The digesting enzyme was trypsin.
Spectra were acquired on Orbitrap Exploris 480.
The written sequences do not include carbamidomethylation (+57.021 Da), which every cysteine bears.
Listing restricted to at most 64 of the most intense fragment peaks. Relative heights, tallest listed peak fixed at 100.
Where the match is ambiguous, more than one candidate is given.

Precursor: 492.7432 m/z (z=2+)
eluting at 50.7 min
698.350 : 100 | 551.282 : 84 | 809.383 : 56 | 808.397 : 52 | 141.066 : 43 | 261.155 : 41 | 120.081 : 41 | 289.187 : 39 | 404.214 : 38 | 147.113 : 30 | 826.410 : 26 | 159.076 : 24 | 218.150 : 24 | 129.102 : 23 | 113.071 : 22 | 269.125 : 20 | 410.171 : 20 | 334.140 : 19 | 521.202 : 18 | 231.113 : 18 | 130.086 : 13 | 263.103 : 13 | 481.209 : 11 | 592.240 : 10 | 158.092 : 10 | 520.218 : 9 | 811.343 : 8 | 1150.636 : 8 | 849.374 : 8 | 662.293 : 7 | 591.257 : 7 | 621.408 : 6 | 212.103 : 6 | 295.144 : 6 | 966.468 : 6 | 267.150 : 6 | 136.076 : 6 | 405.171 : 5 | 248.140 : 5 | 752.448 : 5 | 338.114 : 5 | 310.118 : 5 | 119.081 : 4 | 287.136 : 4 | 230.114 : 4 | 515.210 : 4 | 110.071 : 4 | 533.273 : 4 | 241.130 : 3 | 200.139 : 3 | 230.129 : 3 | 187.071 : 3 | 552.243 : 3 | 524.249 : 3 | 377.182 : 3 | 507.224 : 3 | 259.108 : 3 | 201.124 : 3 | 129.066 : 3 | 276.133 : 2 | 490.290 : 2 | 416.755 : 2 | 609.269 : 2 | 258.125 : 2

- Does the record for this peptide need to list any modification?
  No modification to report.

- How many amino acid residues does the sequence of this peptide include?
  A total of 9 residues.

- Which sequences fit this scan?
  GTQFFDAAK (confidence 99%)

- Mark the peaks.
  {"698.35": "y(6)", "551.28": "y(5)", "809.38": "y(7)-NH3", "808.40": "y(7)-H2O", "141.07": "b(2)-H2O", "120.08": "imm F", "289.19": "y(3)", "404.21": "y(4)", "147.11": "y(1)", "826.41": "y(7)", "159.08": "b(2)", "218.15": "y(2)", "129.10": "y(1)-H2O", "269.13": "b(3)-H2O", "410.17": "internal FFD", "334.14": "internal FDA", "130.09": "y(1)-NH3", "263.10": "internal FD", "481.21": "internal FFDA", "212.10": "internal TQ-H2O", "295.14": "internal FF", "267.15": "internal FF-CO", "248.14": "internal QF-CO", "287.14": "b(3)", "230.11": "internal TQ", "533.27": "y(5)-H2O", "200.14": "y(2)-H2O", "187.07": "internal DA", "524.25": "internal TQFF", "377.18": "internal TQF", "201.12": "y(2)-NH3", "276.13": "internal QF"}